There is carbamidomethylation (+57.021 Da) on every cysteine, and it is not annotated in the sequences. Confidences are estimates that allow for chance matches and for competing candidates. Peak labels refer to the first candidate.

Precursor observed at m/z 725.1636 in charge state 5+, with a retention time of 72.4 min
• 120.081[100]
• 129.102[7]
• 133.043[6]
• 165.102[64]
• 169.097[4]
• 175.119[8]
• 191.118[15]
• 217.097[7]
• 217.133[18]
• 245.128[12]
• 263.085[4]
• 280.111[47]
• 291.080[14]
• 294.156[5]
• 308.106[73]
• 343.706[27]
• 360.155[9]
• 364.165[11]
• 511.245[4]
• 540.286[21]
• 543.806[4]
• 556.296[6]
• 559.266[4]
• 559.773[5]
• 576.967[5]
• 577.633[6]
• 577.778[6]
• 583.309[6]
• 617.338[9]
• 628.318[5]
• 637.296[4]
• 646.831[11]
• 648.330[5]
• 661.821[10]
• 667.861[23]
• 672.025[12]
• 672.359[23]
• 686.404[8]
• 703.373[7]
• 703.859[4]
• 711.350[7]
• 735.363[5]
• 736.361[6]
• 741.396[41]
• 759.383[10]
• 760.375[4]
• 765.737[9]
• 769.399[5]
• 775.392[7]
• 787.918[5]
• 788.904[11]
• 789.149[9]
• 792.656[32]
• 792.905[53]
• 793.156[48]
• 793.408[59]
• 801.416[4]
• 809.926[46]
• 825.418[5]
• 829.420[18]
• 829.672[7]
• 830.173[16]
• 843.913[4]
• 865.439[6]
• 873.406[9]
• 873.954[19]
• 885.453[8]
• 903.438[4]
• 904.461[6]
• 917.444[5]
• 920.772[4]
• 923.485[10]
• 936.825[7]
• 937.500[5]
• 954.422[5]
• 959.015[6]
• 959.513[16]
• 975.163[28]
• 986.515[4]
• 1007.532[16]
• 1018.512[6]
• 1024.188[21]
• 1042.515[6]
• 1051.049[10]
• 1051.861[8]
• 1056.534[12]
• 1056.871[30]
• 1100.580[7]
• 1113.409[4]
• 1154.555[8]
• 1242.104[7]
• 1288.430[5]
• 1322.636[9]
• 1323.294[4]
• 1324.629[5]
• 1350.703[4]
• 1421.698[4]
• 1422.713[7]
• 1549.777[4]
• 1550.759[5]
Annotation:
* 175.119 = y1 +R
* 686.404 = y6
* 343.706 = y6++
* 543.806 = y10++
* 617.338 = y11++ +F
* 667.861 = y12++ +T
* 741.396 = y13++ +F
* 809.926 = y14++ +H
* 540.286 = y14+++
* 873.954 = y15++ +Q
* 923.485 = y16++ +V
* 959.015 = y17++ +A
* 1007.532 = y18++ +P
* 672.025 = y18+++
* 1051.049 = y19++ +S
* 765.737 = y21+++ +PP
* 936.825 = y25+++
* 975.163 = y26+++ +D
* 1024.188 = y27+++ +F
* 1056.534 = y28+++ +P
* 308.106 = b2 +FC
* 556.296 = y5-NH3
* 885.453 = y8-NH3
* 801.416 = y14-NH3++
* 865.439 = y15-NH3++
* 280.111 = a2
* 169.097 = PA internal
* 217.133 = FP-CO internal
* 245.128 = FP internal
* 360.155 = PFD internal
* 120.081 = F immonium
* 133.043 = C(cam) immonium
* 672.359 = y18+++ iso1
* 1056.871 = y28+++ iso1
Interpretation: FCFPFDVEREPPSPAVQHFTFALTDLAGNRR 0.99
Modifications: only the fixed ones
Molecular formula: C165H241N45O46S
Monoisotopic mass: 3620.7623 Da
Precursor error: +5.3 ppm
Intensity explained: 50%
Bond coverage: 18 of 30
Protein: DENN domain-containing protein 1C (DENND1C, Q8IV53)
Precursor neutral mass: 3620.782 Da
Residues the ladder does not order: F1-C2, V7-E10, A22-D25, L26-R30

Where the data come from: The sample was sourced from Homo sapiens. Experimental condition: clinical group: histologically normal; time: adult; material: natural killer cells; extract: basic reversed-phase peptide fractionation; method: basic reversed-phase fractionation, LTQ Orbitrap Elite; fraction: 04. The proteins had been digested by trypsin. Fragmentation = HCD.